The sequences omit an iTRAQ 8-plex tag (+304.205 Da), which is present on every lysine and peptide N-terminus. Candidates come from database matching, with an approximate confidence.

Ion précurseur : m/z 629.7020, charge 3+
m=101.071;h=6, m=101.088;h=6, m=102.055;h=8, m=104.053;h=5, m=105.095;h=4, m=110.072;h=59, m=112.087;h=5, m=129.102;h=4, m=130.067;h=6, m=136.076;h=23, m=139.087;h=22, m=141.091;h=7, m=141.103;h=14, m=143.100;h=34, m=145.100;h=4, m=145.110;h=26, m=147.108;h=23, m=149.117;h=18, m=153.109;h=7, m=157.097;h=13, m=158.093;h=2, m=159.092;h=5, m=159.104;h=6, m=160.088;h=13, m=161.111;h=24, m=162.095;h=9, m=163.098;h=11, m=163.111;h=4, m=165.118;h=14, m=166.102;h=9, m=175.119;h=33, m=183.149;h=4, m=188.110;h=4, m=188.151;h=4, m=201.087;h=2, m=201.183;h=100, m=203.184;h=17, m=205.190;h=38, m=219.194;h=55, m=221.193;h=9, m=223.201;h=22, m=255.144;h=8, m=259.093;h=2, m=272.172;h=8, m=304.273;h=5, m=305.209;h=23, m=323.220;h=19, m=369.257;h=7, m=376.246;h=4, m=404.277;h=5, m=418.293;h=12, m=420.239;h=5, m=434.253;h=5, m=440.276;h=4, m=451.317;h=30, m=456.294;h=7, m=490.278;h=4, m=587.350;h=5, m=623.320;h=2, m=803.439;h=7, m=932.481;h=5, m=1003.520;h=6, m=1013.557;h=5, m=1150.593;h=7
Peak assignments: 175.119 is y1+, 272.172 is y2+, 456.294 is y4+, 803.439 is y7+, 932.481 is y8+, 1003.520 is y9+, 1150.593 is y10+, 369.257 is b1++, 158.093 is y1-NH3+, 255.144 is y2-NH3+, 102.055 is Imm-E, 112.087 is Imm-R-NH3
Potential peptides:
  KFAEAFEALPR | 0.90
Formula: C74[13C]14H139N21[15N]2O22 | Precursor error: -1.8 ppm | Share of listed intensity explained: 12% | Cleavages seen: 7 of 10 | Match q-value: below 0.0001

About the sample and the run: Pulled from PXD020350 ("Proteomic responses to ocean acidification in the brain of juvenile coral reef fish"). Biological source: Acanthochromis polyacanthus. Peptides were produced with trypsin as the protease. The spectra were recorded on Q Exactive HF.